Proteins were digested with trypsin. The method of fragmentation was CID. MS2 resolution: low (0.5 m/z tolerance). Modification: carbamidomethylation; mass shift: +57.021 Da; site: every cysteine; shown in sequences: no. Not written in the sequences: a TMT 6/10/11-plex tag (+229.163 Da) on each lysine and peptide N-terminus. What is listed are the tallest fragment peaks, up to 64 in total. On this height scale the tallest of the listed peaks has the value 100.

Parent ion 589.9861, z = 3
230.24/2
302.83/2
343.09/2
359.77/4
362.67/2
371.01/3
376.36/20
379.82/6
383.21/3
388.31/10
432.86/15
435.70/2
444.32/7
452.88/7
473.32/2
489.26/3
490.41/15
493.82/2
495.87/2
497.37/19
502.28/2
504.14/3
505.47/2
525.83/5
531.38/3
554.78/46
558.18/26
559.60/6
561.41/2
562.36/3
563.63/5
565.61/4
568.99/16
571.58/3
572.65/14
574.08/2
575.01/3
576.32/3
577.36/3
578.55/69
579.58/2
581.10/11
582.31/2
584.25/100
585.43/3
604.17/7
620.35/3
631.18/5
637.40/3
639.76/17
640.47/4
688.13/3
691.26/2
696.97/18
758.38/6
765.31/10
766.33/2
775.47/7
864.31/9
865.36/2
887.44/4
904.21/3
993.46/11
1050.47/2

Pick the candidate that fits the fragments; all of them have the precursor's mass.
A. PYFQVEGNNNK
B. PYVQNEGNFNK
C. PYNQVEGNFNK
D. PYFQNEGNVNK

Option A.

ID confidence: 0.99
Explained peaks: 376.36 y1; 388.31 y5 2+; 432.86 b5 2+; 452.88 y6 2+; 490.41 y2 or b2; 497.37 b6 2+; 502.28 y7 2+; 525.83 b7 2+; 584.25 parent-H2O 3+; 637.40 b3; 639.76 b9 2+ or y9 2+; 696.97 b10 2+; 765.31 b4; 766.33 b4 isotope; 775.47 y5; 864.31 b5; 865.36 b5 isotope; 993.46 b6; 1050.47 b7